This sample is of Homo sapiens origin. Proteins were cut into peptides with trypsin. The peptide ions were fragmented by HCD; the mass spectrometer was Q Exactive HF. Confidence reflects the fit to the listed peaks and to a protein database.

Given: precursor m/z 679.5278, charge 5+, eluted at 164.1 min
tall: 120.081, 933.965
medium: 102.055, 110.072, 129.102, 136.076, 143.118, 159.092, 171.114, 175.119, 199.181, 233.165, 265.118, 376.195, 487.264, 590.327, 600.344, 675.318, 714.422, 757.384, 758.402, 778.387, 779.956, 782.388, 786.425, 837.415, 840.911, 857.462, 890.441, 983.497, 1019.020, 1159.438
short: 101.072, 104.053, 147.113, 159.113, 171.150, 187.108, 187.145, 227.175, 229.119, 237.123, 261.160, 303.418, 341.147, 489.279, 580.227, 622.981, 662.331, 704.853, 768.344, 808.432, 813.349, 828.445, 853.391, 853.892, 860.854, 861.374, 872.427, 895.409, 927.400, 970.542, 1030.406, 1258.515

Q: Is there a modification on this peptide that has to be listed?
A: No, there is none to report.

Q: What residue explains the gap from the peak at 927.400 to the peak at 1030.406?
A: The residue mass of cysteine (C) is 103.009, which matches the gap of 103.006.

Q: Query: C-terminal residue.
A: It is arginine (R).

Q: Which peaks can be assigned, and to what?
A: Imm-E (102.055), Imm-H (110.072), Imm-F (120.081), internal VA-CO (143.118), Imm-W (159.092), internal VS-CO (159.113), internal VA (171.114), y1 (175.119), internal VS (187.108), internal EV (229.119), y4 (487.264), b10²⁺ (580.227), y5 (600.344), y16³⁺ (622.981), y6 (786.425), b7 (813.349), y14²⁺ (840.911), y7 (857.462), y15²⁺ (890.441), b8 (927.400), y16²⁺ (933.965), y8 (970.542), y17²⁺ (983.497), y18²⁺ (1019.020), b9 (1030.406), b10 (1159.438), b11 (1258.515)

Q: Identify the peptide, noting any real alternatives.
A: ANEFHDVNCEVVAVSVDSHFSHLAWINTPR - 99%

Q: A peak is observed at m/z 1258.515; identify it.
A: m/z 1258.515 represents b11, namely the first 11 residues (ANEFHDVNCEV), charge 1+.

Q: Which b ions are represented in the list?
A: b7, b8, b9, b10 and b11.